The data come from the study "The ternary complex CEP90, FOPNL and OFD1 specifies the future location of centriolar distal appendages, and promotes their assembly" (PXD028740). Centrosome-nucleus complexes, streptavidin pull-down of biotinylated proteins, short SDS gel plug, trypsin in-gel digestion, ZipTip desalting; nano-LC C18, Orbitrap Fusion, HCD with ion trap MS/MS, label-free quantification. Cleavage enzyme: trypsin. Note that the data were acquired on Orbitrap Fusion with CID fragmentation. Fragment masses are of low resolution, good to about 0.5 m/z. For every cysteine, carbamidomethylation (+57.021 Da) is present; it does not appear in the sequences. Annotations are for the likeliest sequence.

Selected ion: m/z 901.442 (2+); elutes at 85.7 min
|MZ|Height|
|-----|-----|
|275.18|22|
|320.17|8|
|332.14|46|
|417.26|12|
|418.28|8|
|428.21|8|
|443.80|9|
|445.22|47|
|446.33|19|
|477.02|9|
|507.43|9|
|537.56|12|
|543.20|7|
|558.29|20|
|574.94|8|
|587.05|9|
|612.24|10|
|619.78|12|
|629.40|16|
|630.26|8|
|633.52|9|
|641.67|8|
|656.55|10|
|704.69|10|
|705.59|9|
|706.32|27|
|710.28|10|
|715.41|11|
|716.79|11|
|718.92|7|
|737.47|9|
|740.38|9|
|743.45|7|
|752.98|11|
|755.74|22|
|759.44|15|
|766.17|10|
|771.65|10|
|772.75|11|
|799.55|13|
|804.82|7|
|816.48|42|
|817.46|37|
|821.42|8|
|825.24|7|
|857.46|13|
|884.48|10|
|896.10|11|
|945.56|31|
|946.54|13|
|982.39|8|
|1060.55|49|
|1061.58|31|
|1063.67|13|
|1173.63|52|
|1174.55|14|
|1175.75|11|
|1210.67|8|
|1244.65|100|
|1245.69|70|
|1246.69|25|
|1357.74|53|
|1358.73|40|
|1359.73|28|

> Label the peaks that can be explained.
816.48 = y7; 945.56 = y8; 1060.55 = y9; 1173.63 = y10; 1244.65 = y11; 1357.74 = y12; 275.18 = b2; 332.14 = b3; 445.22 = b4; 558.29 = b5; 629.40 = b6; 857.46 = b8; 428.21 = b4-NH3; 612.24 = b6-NH3; 417.26 = a4; 446.33 = b4 iso1; 630.26 = b6 iso1; 946.54 = y8 iso1; 1061.58 = y9 iso1; 1174.55 = y10 iso1; 1245.69 = y11 iso1; 1358.73 = y12 iso1

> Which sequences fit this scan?
NCGIIALDEPTTNLDR (99%)

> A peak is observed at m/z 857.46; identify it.
What appears at m/z 857.46 is b8, namely the first 8 residues (NCGIIALD), charge 1+.

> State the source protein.
DNA repair protein RAD50 (RAD50, Q92878), residues 1224 to 1239.